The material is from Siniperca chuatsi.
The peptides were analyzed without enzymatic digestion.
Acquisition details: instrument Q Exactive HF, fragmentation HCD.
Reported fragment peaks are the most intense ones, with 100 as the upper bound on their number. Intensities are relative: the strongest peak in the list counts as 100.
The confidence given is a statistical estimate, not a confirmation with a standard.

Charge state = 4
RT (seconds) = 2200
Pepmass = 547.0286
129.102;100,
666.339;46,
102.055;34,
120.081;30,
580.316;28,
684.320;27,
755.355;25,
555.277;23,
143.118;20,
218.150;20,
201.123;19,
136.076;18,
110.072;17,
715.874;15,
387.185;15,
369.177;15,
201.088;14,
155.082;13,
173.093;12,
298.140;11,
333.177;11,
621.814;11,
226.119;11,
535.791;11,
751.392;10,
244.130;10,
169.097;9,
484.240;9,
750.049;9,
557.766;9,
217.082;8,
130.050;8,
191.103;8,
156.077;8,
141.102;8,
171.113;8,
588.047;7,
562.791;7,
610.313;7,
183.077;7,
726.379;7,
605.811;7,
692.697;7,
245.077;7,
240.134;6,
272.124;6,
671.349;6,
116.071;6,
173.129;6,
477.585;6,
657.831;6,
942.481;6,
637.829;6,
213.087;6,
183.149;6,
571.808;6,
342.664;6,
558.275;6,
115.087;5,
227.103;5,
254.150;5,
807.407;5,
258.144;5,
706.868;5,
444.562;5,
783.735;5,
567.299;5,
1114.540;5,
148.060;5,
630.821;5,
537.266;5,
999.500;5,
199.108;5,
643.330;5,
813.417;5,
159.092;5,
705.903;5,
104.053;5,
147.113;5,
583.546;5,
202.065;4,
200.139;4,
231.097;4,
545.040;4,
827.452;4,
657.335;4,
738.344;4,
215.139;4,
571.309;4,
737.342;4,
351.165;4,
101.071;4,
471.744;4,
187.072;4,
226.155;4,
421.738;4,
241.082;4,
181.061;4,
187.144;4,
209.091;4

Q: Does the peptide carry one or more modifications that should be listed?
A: The answer is no.

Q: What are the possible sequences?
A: KEEPAEAVGDWRKNIEDKA
Chance of being right: 99%

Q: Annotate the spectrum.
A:
y2	218.15
y3	333.18
y9^2+	580.32
y10^2+	637.83
y11^2+	666.34
y11^3+	444.56
y12^2+	715.87
y12^3+	477.59
y13^2+	751.39
b2	258.14
b3	387.19
b4	484.24
b5	555.28
b6	684.32
b6^2+	342.66
b7	755.36
y2-H2O	200.14
y2-NH3	201.12
y5-NH3	558.28
y9-H2O^2+	571.31
y11-H2O^2+	657.34
y11-NH3^2+	657.83
y12-H2O^2+	706.87
y14-NH3^2+	807.41
b2-H2O	240.13
b3-H2O	369.18
b5-H2O	537.27
b7-H2O	737.34
int AEA	272.12
int EPA	298.14
Imm-E	102.06
Imm-W	159.09
y9-H2O^2+ 13C	571.81

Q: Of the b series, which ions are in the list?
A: b2, b3, b4, b5, b6 and b7.

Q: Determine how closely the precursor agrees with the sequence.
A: The calculated value is m/z 547.0276, and the resulting error is +1.9 ppm.